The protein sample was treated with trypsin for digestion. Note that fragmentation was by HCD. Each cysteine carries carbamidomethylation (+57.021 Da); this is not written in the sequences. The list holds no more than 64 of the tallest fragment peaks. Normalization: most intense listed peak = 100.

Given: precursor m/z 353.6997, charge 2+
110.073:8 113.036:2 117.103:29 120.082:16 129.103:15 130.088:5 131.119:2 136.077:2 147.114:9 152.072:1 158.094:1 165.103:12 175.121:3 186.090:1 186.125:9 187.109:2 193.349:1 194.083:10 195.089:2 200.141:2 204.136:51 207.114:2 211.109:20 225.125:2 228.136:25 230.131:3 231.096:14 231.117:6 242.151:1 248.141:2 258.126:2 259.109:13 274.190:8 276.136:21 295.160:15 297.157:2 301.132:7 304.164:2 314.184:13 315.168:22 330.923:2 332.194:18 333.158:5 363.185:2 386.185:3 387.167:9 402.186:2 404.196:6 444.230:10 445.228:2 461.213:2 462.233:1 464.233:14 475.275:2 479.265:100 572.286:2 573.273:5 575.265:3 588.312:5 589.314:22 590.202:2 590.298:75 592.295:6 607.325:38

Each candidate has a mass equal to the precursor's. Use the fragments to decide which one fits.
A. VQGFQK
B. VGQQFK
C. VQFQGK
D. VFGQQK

Best fit: C
Number of matched b and y ions: 5 for A, 3 for B, 7 for C and 3 for D.

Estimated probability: 99%
Annotation:
immonium F: 120.082
y(1)-H2O: 129.103
y(1)-NH3: 130.088
y(1): 147.114
QG-CO internal: 158.094
QG internal: 186.090
y(2)-H2O: 186.125
y(2)-NH3: 187.109
a(2): 200.141
y(2): 204.136
b(2)-NH3: 211.109
b(2): 228.136
QF-CO internal: 248.141
QF internal: 276.136
y(5)²⁺: 304.164
y(3)-H2O: 314.184
y(3)-NH3: 315.168
y(3): 332.194
FQG internal: 333.158
QFQ internal: 404.196
y(4): 479.265
y(5)-NH3: 590.298
y(5): 607.325